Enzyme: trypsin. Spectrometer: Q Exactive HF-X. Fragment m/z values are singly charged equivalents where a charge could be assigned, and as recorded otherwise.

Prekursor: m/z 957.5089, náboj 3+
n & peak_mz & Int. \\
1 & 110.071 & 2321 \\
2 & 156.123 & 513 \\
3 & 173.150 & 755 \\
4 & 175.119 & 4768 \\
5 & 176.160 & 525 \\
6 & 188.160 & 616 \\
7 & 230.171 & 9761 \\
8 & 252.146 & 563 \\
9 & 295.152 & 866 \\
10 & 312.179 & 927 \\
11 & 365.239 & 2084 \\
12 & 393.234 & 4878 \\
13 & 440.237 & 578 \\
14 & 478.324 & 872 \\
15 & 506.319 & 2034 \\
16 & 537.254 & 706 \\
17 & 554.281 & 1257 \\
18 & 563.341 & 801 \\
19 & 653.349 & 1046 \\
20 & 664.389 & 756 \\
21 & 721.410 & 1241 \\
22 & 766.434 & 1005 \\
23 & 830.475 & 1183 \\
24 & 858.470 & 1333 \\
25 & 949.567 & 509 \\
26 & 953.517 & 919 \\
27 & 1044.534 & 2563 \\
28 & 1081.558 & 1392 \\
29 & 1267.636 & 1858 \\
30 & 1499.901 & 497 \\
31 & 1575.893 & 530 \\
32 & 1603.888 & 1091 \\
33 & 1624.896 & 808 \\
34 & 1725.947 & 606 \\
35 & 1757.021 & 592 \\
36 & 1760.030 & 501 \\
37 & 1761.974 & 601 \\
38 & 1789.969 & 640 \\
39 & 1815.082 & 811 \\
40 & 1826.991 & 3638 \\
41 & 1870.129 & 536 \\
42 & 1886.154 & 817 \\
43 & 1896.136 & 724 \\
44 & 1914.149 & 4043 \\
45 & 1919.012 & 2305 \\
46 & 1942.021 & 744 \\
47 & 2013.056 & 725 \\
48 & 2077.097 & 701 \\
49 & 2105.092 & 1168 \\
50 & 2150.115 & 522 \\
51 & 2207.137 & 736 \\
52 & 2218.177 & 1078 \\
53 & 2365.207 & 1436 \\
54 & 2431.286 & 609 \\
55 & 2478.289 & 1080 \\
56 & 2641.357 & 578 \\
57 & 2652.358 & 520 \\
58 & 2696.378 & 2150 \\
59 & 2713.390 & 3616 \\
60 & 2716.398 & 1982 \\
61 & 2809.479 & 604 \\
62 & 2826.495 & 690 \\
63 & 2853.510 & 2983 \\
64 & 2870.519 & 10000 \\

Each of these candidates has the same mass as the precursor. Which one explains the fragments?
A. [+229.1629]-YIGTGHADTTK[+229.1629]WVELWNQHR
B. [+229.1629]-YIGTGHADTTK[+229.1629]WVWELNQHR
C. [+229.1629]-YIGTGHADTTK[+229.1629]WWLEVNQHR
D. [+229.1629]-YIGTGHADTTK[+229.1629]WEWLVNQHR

Answer D: [+229.1629]-YIGTGHADTTK[+229.1629]WEWLVNQHR. Ion types: b and y; matched: 26 for A, 26 for B, 28 for C and 30 for D.

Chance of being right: 99%
Interpreted peaks: y1 175.119, y2 312.179, y3 440.237, y4 554.281, y5 653.349, y6 766.434, y8 1081.558, y9 1267.636, y10 1624.896, y11 1725.947, y12 1826.991, y13 1942.021, y14 2013.056, y15 2150.115, y16 2207.137, y18 2365.207, y19 2478.289, b1 393.234, b2 506.319, b3 563.341, b4 664.389, b5 721.410, b6 858.470, b8 1044.534, b11 1603.888, b12 1789.969, b13 1919.012, b14 2105.092, b15 2218.177, b17 2431.286, y2-NH3 295.152, y4-NH3 537.254, a1 365.239, a2 478.324, a6 830.475, a11 1575.893, a12 1761.974, a14 2077.097, precursor 2870.519, imm H 110.071, whole tag 230.171